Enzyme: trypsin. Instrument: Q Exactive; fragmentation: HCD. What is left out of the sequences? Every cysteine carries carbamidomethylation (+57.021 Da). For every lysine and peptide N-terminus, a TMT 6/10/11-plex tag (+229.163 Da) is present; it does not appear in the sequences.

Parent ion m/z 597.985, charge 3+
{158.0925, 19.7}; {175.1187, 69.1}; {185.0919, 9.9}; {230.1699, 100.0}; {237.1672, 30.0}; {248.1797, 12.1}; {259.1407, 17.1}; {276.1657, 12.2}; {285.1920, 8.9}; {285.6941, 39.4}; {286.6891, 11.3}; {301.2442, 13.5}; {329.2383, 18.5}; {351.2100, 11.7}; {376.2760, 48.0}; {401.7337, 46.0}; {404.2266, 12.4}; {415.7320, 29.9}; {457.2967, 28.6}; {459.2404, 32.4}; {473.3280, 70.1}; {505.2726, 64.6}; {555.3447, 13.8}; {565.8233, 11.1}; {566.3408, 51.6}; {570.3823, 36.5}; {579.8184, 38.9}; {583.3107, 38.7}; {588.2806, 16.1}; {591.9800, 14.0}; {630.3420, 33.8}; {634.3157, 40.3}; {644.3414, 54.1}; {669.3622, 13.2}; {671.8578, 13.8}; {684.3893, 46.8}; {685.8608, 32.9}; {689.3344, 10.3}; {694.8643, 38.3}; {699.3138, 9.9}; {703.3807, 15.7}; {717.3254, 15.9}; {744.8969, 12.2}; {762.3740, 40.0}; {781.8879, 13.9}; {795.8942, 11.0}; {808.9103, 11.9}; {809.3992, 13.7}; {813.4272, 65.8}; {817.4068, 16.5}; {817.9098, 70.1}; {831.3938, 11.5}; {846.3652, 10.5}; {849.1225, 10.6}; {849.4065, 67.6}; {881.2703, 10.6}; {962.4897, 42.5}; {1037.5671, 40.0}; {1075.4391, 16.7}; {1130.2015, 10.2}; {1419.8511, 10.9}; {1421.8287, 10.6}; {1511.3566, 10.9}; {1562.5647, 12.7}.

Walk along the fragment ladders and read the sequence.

Precursor at m/z 597.985 and 3+, hence neutral mass 1790.933 Da.

y series, reading in from the C-terminus, initial value water plus a proton (19.018):
y1 175.1187: +156.1009 = R
y2 276.1657: +101.0470 = T
y3 404.2266: +128.0609 = Q
y4 505.2726: +101.0460 = T
y5 634.3157: +129.0431 = E
y6 762.3740: +128.0583 = Q
y7 849.4065: +87.0325 = S
y8 962.4897: +113.0832 = L/I
Intact peptide (MH+) less the final y ion: 829.45 = an open gap

Sequence with mass gaps: (829.45 Da)LSQETQTR. Mass does not tell L from I, so L stands for either.

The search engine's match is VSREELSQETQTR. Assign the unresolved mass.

829.45 = (tmt)-VSREE (calculated 829.450)
Total: 1790.933 Da calculated, 1790.933 Da from the precursor.

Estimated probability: 0.99
Interpreted peaks:
158.0925 → y1-NH3
175.1187 → y1
230.1699 → tag ion
259.1407 → y2-NH3
276.1657 → y2
286.6891 → b3++
301.2442 → a1
329.2383 → b1
351.2100 → b4++
404.2266 → y3
415.7320 → b5++
505.2726 → y4
555.3447 → b3-NH3
579.8184 → b8++
591.9800 → parent-H2O+++
634.3157 → y5
644.3414 → b9++
684.3893 → b4-NH3
685.8608 → b10-H2O++
694.8643 → b10++
762.3740 → y6
813.4272 → b5-NH3
831.3938 → y7-H2O
849.4065 → y7
962.4897 → y8